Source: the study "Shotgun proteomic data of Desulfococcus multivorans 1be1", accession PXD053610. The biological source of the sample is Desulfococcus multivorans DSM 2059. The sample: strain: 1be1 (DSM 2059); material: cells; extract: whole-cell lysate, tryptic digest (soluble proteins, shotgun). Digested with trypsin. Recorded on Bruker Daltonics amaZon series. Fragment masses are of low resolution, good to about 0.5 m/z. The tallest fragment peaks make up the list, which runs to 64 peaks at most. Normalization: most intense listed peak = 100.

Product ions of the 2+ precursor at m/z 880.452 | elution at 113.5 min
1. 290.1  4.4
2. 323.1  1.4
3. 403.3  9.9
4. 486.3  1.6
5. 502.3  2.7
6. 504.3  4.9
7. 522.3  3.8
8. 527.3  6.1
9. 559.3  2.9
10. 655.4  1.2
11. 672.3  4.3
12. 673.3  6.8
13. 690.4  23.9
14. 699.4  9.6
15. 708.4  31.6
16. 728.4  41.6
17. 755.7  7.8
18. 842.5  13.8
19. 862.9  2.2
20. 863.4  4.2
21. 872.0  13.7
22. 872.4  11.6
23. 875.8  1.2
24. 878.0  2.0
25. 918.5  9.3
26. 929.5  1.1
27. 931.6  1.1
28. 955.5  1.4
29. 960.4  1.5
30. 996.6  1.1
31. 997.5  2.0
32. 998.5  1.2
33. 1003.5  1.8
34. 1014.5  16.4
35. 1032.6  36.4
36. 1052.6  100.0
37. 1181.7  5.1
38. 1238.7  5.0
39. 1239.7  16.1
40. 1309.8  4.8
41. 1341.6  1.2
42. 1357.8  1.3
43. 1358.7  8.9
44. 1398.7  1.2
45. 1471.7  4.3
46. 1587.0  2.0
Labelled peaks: 290.1 y2 +DR | 403.3 y3 +I | 502.3 y4 +V | 728.4 y6 +PE | 842.5 y7 +N | 1052.6 y9 +PL | 527.3 y9(2+) | 1181.7 y10 +E | 1238.7 y11 +G | 1309.8 y12 +A | 755.7 y14(2+) +LS | 522.3 b5 | 708.4 b7 +GE | 918.5 b9 +PL | 1032.6 b10 +N | 504.3 b5-H2O | 690.4 b7-H2O | 1014.5 b10-H2O | 872.4 prec-NH3(2+)
Shortlist:
1. YSLSAGEPLNPEVIDR (very strong, 99%)
Modified residues: none | Molecular formula: C77H122N20O27 | From protein: AMP-dependent synthetase and ligase (dsmv_1558, S7U0Q1) | Location: 325-340 | Species: Desulfococcus multivorans | Observed mass: 1758.889 Da